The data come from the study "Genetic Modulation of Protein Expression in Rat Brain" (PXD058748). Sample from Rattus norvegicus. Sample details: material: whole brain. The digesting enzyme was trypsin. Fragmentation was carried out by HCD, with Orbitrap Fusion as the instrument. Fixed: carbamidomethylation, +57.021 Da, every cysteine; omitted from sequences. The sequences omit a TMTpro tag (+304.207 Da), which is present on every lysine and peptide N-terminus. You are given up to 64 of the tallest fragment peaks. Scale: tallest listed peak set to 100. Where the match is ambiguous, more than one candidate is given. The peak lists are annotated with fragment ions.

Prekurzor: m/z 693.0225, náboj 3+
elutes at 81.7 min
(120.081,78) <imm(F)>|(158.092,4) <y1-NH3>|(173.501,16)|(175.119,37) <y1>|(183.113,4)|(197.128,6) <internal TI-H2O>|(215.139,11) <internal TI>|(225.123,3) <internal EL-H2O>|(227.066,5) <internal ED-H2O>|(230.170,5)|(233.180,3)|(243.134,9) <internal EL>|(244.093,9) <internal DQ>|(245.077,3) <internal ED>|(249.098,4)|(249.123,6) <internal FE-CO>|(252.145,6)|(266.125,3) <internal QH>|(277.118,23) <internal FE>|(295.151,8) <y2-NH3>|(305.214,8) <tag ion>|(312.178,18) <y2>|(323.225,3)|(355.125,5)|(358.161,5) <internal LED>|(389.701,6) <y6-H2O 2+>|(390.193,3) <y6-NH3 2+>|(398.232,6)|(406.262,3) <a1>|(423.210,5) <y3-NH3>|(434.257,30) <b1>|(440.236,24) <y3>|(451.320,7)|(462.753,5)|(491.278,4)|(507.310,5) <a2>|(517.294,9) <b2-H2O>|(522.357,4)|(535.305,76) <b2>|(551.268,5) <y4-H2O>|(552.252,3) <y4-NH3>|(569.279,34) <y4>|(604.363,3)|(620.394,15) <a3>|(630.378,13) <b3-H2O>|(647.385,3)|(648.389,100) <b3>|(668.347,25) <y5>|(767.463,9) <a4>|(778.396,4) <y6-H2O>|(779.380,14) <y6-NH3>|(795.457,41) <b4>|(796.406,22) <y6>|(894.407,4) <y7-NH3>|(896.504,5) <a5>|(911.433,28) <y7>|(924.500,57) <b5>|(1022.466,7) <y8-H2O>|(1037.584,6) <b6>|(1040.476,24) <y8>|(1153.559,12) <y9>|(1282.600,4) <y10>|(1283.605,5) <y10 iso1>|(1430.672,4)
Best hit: ETIFELEDQVEQHR - 0.99
Elemental formula: C84[13C]7H142N22[15N]2O31; Monoisotopic mass: 2076.0448 Da; Precursor error: +0.4 ppm; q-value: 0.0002; Source protein: Sperm antigen with calponin homology and coiled-coil domains 1 (Specc1, A0A0G2K5D7); Location: 663-676; Neutral mass: 2076.046 Da; Residues whose order the peaks leave open: none